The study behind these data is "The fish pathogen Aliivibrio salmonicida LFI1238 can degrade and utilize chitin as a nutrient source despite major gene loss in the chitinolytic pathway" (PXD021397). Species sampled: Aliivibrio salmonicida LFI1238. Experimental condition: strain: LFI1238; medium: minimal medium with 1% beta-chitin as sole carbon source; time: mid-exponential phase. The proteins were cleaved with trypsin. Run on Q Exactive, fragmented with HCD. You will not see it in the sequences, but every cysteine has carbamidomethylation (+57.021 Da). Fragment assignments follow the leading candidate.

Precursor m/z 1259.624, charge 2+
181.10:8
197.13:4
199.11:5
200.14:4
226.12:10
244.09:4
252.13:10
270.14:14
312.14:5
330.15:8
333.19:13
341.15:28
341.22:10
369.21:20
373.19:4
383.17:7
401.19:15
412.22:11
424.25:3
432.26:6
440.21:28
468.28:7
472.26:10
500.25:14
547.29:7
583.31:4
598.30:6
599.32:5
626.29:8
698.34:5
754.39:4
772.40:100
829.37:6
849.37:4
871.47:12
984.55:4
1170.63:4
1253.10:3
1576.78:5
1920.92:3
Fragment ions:
ion	m/z
internal PT-H2O	181.10
internal VP	197.13
internal PT	199.11
internal PQ	226.12
internal NE	244.09
internal PTA-H2O	252.13
internal PTA	270.14
b3-H2O	312.14
b3	330.15
y2	333.19
internal PQD	341.15
internal PTAV	369.21
a4	373.19
b4-H2O	383.17
b4	401.19
y3	432.26
internal VPQD	440.21
internal PTAVV	468.28
a5	472.26
b5	500.25
y4	547.29
internal PTAVVD	583.31
b6	599.32
internal PQDVW	626.29
y6-H2O	754.39
y6	772.40
b8	829.37
y7	871.47
y8	984.55
y9	1170.63
y12	1576.78
Likeliest peptide: MPTAVVDDIYNEWLVPQDVWK [near certain, 99%]
Molecular formula: C117H172N26O34S
Bond coverage: 13 of 20
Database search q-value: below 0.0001
Protein match: Membrane protein (VSAL_II1088, B6EPX8)
Protein positions: 100-120
Taxon: Aliivibrio salmonicida
Neutral mass: 2517.233 Da
Order taken from the database: M1-T3, Y10-E12, P16-Q17, W20-K21